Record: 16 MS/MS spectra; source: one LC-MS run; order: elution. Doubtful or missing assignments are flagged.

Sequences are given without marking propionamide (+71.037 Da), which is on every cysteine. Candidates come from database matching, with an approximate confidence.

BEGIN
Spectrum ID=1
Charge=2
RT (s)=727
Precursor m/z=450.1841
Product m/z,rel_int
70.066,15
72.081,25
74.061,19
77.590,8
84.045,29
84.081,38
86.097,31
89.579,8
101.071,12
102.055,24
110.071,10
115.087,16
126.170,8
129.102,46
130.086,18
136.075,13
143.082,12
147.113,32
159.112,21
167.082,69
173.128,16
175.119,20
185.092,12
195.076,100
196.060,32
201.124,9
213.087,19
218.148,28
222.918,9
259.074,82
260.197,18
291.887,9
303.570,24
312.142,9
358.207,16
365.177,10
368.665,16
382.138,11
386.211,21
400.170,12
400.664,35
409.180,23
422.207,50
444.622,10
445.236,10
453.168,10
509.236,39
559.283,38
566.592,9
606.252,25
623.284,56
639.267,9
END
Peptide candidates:
#1 EM(+15.99)NSGM(+15.99)AK, 0.99
Calculated monoisotopic mass: 898.3525 Da
Residues the ladder does not order: E1-M2, G5-M6
Ions assigned:
147.113 y(1)
218.148 y(2)
422.207 y(4)
509.236 y(5)
623.284 y(6)
312.142 y(6) 2+
129.102 y(1)-H2O
130.086 y(1)-NH3
201.124 y(2)-NH3
358.207 y(4)-CH4SO
445.236 y(5)-CH4SO
559.283 y(6)-CH4SO
606.252 y(6)-NH3
213.087 b(2)-CH4SO
259.074 b(2)-H2O
102.055 a(1)
84.045 imm(E-H2O)
84.081 imm(K-NH3)

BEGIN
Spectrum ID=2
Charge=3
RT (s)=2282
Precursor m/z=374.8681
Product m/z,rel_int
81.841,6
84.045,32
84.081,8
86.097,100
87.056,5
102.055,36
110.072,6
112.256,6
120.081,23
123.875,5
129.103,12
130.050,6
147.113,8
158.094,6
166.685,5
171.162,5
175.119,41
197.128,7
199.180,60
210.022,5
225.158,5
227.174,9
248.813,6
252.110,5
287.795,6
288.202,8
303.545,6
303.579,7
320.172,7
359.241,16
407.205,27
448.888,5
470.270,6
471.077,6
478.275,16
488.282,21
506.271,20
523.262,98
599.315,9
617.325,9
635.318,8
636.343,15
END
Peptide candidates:
#1 RYSVEEALR, 0.99
Calculated monoisotopic mass: 1121.5829 Da
Residues the ladder does not order: R1-Y2
Ions assigned:
175.119 y(1)
288.202 y(2)
359.241 y(3)
488.282 y(4)
617.325 y(5)
320.172 b(2)
407.205 b(3)
506.271 b(4)
635.318 b(5)
158.094 y(1)-NH3
470.270 y(4)-H2O
599.315 y(5)-H2O
478.275 a(4)
84.045 imm(E-H2O)
86.097 imm(L/I)
102.055 imm(E)

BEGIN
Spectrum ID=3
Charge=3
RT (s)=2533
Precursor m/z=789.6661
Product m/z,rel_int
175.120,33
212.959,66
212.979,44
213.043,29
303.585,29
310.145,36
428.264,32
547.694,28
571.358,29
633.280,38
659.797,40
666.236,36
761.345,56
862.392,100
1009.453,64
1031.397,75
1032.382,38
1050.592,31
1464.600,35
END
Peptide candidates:
#1 HLANM(+15.99)M(+15.99)GEDPETFTQEDVDR, 0.90
Calculated monoisotopic mass: 2365.9791 Da
Residues the ladder does not order: H1-D9, P10-T12, E16-D19
Ions assigned:
175.120 y(1)
633.280 y(5)
761.345 y(6)
862.392 y(7)
1009.453 y(8)
1031.397 b(9)
659.797 y(11)-H2O 2+

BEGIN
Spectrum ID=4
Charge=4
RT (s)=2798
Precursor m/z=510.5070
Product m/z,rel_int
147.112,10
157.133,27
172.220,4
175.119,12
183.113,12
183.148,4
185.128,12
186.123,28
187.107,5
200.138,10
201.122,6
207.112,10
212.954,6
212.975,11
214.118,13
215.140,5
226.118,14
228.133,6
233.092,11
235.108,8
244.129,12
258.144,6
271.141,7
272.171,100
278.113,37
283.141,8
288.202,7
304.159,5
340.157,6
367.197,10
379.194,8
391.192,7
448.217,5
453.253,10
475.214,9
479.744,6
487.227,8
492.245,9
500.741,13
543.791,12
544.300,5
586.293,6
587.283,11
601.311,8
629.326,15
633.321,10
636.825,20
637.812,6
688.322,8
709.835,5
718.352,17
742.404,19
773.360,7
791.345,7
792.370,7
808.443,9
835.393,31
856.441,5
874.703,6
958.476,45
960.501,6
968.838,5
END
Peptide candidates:
#1 NVGVSFYADKPEVTQEQK, 0.99
Calculated monoisotopic mass: 2038.0007 Da
Residues the ladder does not order: N1-V2, S5-F6, P11-V13, T14-Q17
Ions assigned:
147.112 y(1)
633.321 y(5)
958.476 y(8)
479.744 y(8) 2+
543.791 y(9) 2+
601.311 y(10) 2+
636.825 y(11) 2+
718.352 y(12) 2+
835.393 y(14) 2+
214.118 b(2)
271.141 b(3)
258.144 y(2)-NH3
709.835 y(12)-NH3 2+
586.293 b(6)-H2O
587.283 b(6)-NH3
186.123 a(2)
226.118 int. GVS-H2O
244.129 int. GVS

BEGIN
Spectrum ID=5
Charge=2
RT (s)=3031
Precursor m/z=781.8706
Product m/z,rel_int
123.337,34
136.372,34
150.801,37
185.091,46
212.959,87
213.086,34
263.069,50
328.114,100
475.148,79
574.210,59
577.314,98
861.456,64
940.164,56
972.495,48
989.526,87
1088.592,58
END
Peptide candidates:
#1 DPDM(+15.99)VQNAVSETIK, 0.90
Calculated monoisotopic mass: 1561.7294 Da
Residues the ladder does not order: D1-P2, N7-V9, S10-K14
Ions assigned:
577.314 y(5)
861.456 y(8)
989.526 y(9)
1088.592 y(10)
213.086 b(2)
328.114 b(3)
475.148 b(4)
574.210 b(5)
972.495 y(9)-NH3
185.091 a(2)
263.069 int. DM(+15.99)

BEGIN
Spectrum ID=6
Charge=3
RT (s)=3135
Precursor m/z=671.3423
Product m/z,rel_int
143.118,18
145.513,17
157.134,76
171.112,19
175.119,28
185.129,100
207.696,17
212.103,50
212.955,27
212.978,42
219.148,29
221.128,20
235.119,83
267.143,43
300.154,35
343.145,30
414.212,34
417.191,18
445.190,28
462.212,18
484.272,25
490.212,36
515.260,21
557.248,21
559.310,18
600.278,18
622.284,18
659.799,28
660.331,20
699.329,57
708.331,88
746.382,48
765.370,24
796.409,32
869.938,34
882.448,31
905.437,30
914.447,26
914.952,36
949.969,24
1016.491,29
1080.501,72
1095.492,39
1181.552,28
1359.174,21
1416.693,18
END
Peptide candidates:
#1 LAADLLPHTPSM(+15.99)TSSEVAR, 0.90
Calculated monoisotopic mass: 2011.0044 Da
Residues the ladder does not order: A3-L5, P10-A18
Ions assigned:
175.119 y(1)
1080.501 y(10)
1181.552 y(11)
659.799 y(12) 2+
708.331 y(13) 2+
914.447 y(17) 2+
949.969 y(18) 2+
185.129 b(2)
484.272 b(5)
699.329 y(13)-H2O 2+
869.938 y(16)-H2O 2+
882.448 y(17)-CH4SO 2+
905.437 y(17)-H2O 2+
157.134 a(2)
300.154 int. ADL
914.952 y(17) 2+ isotope

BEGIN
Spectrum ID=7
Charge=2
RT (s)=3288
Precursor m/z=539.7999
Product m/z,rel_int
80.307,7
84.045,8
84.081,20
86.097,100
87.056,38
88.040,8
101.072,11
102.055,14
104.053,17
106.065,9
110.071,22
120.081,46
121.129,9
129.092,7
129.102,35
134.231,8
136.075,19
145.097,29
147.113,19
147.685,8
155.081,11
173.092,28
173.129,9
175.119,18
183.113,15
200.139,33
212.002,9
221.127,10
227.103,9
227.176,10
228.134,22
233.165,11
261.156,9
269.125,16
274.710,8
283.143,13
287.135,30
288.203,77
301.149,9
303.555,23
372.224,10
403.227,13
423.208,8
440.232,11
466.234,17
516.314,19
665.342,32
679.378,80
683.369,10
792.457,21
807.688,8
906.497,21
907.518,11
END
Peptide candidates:
#1 ATNIYLDLR, 0.99
Calculated monoisotopic mass: 1077.5819 Da
Residues the ladder does not order: A1-T2
Ions assigned:
175.119 y(1)
288.203 y(2)
403.227 y(3)
516.314 y(4)
679.378 y(5)
792.457 y(6)
906.497 y(7)
173.092 b(2)
287.135 b(3)
155.081 b(2)-H2O
269.125 b(3)-H2O
145.097 a(2)
200.139 int. NI-CO
228.134 int. NI
86.097 imm(L/I)
87.056 imm(N)
88.040 imm(D)
136.075 imm(Y)

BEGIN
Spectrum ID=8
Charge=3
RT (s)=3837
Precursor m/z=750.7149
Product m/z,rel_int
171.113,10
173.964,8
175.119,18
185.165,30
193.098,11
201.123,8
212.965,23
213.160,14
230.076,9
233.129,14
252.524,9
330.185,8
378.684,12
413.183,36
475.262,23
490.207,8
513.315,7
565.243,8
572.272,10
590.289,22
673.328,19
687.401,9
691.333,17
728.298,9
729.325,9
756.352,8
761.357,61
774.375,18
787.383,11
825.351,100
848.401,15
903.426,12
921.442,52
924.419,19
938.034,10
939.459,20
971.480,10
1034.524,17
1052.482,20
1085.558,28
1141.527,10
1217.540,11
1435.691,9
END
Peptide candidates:
#1 AVKPTLASAMDIQVPYNM(+15.99)ER, 0.90
Calculated monoisotopic mass: 2249.1184 Da
Residues the ladder does not order: A1-V2, K3-D11, N17-E19
Ions assigned:
175.119 y(1)
565.243 y(4)
728.298 y(5)
825.351 y(6)
413.183 y(6) 2+
924.419 y(7)
1052.482 y(8)
171.113 b(2)
1085.558 b(11)
761.357 y(6)-CH4SO

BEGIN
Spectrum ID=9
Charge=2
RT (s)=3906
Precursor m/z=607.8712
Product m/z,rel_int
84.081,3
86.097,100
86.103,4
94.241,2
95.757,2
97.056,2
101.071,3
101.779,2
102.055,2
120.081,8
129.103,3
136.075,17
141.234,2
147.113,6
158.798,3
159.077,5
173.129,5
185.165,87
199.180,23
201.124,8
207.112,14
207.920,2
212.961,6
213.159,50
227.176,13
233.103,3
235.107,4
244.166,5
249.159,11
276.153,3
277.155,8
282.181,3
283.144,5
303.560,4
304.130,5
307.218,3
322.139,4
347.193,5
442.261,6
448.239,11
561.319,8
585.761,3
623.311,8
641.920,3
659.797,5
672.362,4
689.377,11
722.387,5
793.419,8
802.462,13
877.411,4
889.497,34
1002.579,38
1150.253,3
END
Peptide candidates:
#1 VIISLQLTAEK, 0.99
Calculated monoisotopic mass: 1213.7282 Da
Residues the ladder does not order: V1-I2
Ions assigned:
147.113 y(1)
276.153 y(2)
347.193 y(3)
448.239 y(4)
561.319 y(5)
689.377 y(6)
802.462 y(7)
889.497 y(8)
1002.579 y(9)
213.159 b(2)
129.103 y(1)-H2O
672.362 y(6)-NH3
185.165 a(2)
173.129 int. IS-CO
199.180 int. II-CO
201.124 int. IS
227.176 int. II
84.081 imm(K-NH3)
86.097 imm(L/I)
101.071 imm(Q)
102.055 imm(E)

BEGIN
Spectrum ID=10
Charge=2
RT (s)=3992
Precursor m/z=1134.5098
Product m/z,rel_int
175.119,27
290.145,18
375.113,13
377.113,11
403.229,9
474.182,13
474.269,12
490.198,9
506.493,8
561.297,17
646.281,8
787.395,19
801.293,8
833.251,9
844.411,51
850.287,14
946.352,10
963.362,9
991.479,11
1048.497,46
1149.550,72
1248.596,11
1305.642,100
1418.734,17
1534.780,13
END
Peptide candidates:
#1 SGDDVNM(+15.99)DIGVTGFGPESAIDR, 0.99
Calculated monoisotopic mass: 2267.0012 Da
Residues the ladder does not order: S1-D4, N6-D8, G10-V11, P16-E17
Ions assigned:
175.119 y(1)
290.145 y(2)
403.229 y(3)
474.269 y(4)
561.297 y(5)
787.395 y(7)
844.411 y(8)
991.479 y(9)
1048.497 y(10)
1149.550 y(11)
1305.642 y(13)
1418.734 y(14)
375.113 b(4)
474.182 b(5)
850.287 b(8)
963.362 b(9)
833.251 b(8)-NH3
946.352 b(9)-NH3
377.113 int. NM(+15.99)D
490.198 int. NM(+15.99)DI

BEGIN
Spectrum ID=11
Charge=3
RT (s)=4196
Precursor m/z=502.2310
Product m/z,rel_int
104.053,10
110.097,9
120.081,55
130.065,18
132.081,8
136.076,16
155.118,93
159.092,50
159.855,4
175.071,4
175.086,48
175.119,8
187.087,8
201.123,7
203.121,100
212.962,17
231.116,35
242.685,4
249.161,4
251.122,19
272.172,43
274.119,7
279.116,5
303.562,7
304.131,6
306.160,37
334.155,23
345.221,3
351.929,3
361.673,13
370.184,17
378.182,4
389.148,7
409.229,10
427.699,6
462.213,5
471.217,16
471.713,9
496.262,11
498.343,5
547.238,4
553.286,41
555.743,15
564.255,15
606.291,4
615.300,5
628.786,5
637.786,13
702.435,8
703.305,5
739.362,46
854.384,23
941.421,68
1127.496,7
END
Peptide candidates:
#1 VMFWSDWGSHPR, 0.99
Calculated monoisotopic mass: 1503.6718 Da
Residues the ladder does not order: none
Ions assigned:
175.119 y(1)
272.172 y(2)
409.229 y(3)
496.262 y(4)
553.286 y(5)
739.362 y(6)
370.184 y(6) 2+
854.384 y(7)
427.699 y(7) 2+
941.421 y(8)
471.217 y(8) 2+
1127.496 y(9)
637.786 y(10) 2+
703.305 y(11) 2+
231.116 b(2)
378.182 b(3)
564.255 b(4)
361.673 y(6)-NH3 2+
462.213 y(8)-H2O 2+
555.743 y(9)-NH3 2+
628.786 y(10)-H2O 2+
203.121 a(2)
251.122 int. MF-CO
274.119 int. WS
279.116 int. MF
306.160 int. FW-CO
334.155 int. FW
104.053 imm(M)
120.081 imm(F)
159.092 imm(W)

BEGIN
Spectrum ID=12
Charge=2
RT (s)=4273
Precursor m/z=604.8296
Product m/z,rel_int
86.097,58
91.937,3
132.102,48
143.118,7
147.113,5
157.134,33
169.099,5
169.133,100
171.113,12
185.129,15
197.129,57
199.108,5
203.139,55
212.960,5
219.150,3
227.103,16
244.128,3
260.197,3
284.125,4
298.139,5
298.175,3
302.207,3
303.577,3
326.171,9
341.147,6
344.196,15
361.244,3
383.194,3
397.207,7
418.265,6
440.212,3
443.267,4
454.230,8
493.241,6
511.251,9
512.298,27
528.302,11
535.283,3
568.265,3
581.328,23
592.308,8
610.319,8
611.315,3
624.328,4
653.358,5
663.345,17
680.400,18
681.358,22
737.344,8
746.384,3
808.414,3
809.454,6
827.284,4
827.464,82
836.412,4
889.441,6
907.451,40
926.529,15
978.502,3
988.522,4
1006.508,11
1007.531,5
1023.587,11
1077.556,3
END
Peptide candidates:
#1 GLGPGEVAPEVAL, 0.99
Calculated monoisotopic mass: 1207.6449 Da
Residues the ladder does not order: G1-L2, G3-E6, P9-E10
Ions assigned:
132.102 y(1)
203.139 y(2)
302.207 y(3)
528.302 y(5)
171.113 b(2)
511.251 b(6)
610.319 b(7)
681.358 b(8)
907.451 b(10)
1077.556 b(12)
581.328 y(6)-H2O
680.400 y(7)-H2O
493.241 b(6)-H2O
592.308 b(7)-H2O
663.345 b(8)-H2O
889.441 b(10)-H2O
143.118 a(2)
653.358 a(8)
199.108 int. PE-CO
227.103 int. PE
284.125 int. PGE
298.139 int. APE
326.171 int. PEV
341.147 int. GPGE
383.194 int. PGEV
397.207 int. EVAP
454.230 int. PGEVA
86.097 imm(L/I)
Looks chimeric with: LAPVFVYGTLK (2+, m/z 604.36): y(1) 147.113, b(2) 185.129, y(2) 260.197, y(3) 361.244, y(4) 418.265, y(7) 827.464, y(8) 926.529, y(9) 1023.587

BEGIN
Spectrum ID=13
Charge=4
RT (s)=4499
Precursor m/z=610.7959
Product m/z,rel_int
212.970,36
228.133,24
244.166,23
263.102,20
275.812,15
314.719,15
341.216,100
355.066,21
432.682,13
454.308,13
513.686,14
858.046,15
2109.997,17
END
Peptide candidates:
#1 FDYSQQYIPHGYMELNIPPK, 0.60
Ions assigned:
244.166 y(2)
341.216 y(3)
454.308 y(4)
263.102 b(2)
228.133 int. LN

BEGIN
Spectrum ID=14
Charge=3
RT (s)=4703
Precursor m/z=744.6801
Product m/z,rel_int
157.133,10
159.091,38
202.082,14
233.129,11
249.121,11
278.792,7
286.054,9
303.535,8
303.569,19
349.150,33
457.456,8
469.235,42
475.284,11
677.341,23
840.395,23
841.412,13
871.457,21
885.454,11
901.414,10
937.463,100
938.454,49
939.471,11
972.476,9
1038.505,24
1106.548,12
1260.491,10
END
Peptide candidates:
#1 NSFVGWSTEWTPYSDQSIK, 0.90
Calculated monoisotopic mass: 2231.0171 Da
Residues the ladder does not order: N1-S2, V4-W10, S14-D15, Q16-K19
Ions assigned:
475.284 y(4)
677.341 y(6)
840.395 y(7)
937.463 y(8)
469.235 y(8) 2+
1038.505 y(9)
202.082 b(2)
349.150 b(3)
159.091 imm(W)

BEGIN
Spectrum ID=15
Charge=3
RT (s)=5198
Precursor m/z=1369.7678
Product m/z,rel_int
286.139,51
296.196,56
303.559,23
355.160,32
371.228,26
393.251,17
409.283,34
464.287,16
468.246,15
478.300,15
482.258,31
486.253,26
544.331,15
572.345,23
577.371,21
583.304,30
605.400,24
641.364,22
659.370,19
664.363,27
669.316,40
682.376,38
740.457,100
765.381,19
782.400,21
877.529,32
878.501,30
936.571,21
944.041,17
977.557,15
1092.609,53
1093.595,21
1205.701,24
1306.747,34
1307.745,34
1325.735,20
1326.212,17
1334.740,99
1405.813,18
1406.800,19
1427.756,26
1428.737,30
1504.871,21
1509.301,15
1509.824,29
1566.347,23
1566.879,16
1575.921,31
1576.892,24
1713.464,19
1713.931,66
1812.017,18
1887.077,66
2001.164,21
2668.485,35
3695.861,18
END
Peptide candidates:
#1 VADLSPVPVVLYSVPANTGLDLPVDAVVTLSQHPNIVGIK, 0.90
Calculated monoisotopic mass: 4106.2667 Da
Residues the ladder does not order: V1-D3, L4-S5, P8-V9, Y12-V14, P15-L22, P23-D25, S31-Q32, P34-K40
Ions assigned:
740.457 y(7)
877.529 y(8)
1092.609 y(10)
1205.701 y(11)
1306.747 y(12)
1405.813 y(13)
1504.871 y(14)
1575.921 y(15)
1887.077 y(18)
944.041 y(18) 2+
2668.485 y(26)
1334.740 y(26) 2+
1509.301 y(29) 2+
1713.464 y(33) 2+
286.139 b(3)
486.253 b(5)
583.304 b(6)
682.376 b(7)
878.501 b(9)
977.557 b(10)
1325.735 y(26)-H2O 2+
1326.212 y(26)-NH3 2+
468.246 b(5)-H2O
664.363 b(7)-H2O
296.196 int. VPV
371.228 int. AVVT
393.251 int. PVPV
409.283 int. PVVL
482.258 int. PVDAV
572.345 int. PVVLY
605.400 int. PVPVVL
1307.745 y(12) isotope

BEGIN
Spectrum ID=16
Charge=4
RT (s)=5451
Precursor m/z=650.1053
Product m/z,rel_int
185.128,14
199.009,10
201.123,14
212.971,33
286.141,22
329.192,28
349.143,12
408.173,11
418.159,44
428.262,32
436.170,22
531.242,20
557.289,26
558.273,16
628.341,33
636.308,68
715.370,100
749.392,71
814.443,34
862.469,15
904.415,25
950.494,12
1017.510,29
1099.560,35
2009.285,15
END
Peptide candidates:
#1 MSQPIPSYLIALAIGDLVSAEVGPR, 0.90
Calculated monoisotopic mass: 2596.3935 Da
Residues the ladder does not order: M1-Y8, I10-I14, G15-L17, A20-E21, G23-R25
Ions assigned:
329.192 y(3)
428.262 y(4)
628.341 y(6)
715.370 y(7)
814.443 y(8)
1099.560 y(11)
904.415 b(8)
1017.510 b(9)
636.308 b(6)-H2O
185.128 int. IA
286.141 int. IGD

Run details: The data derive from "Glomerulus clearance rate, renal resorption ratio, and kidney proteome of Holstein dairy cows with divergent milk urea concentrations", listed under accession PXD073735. Taxon: Bos taurus. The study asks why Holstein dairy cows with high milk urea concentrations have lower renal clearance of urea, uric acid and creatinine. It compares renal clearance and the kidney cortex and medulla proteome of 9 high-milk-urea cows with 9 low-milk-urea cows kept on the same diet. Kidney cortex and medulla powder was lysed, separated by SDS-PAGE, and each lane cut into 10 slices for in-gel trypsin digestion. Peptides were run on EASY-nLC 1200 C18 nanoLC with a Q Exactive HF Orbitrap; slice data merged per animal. Sample conditions: strain: German Holstein; material: kidney cortex and medulla; medium: total mixed ration, 15% crude protein. Digestion protease: trypsin. The instrument used was Q Exactive HF.